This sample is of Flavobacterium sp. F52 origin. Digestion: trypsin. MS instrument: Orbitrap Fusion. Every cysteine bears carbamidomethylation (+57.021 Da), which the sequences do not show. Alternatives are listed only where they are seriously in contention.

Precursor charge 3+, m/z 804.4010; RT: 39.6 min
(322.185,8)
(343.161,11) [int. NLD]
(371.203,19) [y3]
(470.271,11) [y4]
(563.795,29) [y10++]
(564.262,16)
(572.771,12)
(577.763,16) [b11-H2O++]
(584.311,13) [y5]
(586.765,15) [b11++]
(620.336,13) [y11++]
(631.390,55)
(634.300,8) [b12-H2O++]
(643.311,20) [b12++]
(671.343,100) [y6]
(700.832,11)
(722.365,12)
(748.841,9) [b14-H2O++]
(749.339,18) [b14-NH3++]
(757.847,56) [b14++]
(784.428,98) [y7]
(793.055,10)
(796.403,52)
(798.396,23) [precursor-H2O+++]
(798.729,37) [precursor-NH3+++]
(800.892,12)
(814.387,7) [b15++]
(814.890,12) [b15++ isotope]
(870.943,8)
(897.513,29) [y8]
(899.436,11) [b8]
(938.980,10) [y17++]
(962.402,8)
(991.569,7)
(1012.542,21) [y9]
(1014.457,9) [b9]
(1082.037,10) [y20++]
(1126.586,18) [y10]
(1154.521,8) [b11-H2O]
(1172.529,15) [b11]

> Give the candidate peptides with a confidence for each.
#1 FTNATHNLDGTLNDLLSNVSHK (confident, 99%)

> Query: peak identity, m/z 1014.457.
That peak, m/z 1014.457, is b9: the first 9 residues (FTNATHNLD), charge 1+.

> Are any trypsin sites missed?
None present.